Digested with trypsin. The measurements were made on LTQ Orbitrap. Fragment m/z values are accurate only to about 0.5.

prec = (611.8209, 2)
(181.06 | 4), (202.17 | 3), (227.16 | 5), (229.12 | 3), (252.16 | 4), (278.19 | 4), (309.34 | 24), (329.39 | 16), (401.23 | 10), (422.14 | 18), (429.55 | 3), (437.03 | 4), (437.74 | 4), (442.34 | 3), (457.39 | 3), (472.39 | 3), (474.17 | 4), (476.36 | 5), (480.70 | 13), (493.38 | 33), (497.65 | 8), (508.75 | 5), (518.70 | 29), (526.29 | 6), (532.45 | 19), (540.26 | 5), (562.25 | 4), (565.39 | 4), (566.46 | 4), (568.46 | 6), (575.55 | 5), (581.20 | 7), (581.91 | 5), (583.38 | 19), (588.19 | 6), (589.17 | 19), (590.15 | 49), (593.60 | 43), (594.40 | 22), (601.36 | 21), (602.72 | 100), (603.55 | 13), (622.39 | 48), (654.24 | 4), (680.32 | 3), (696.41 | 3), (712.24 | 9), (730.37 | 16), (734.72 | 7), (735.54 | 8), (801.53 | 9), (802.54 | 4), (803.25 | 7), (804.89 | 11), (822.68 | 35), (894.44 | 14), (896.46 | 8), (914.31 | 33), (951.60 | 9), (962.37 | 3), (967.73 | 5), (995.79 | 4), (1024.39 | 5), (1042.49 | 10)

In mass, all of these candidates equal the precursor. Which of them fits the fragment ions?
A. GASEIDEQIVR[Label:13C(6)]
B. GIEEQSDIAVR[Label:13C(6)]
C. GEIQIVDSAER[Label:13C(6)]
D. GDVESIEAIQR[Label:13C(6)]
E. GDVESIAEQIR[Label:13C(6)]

D, that is, GDVESIEAIQR[Label:13C(6)].

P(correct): 0.99
Peak labels:
y1: 181.06
y2: 309.34
b4: 401.23
y4: 493.38
y10(2+) or b6-18: 583.38
b6: 601.36
p-18(2+): 602.72
y5: 622.39
b7: 730.37
y6: 735.54
b8: 801.53
b8 M+1: 802.54
y7: 822.68
b9-18: 896.46
b9: 914.31
y8: 951.60
b10: 1042.49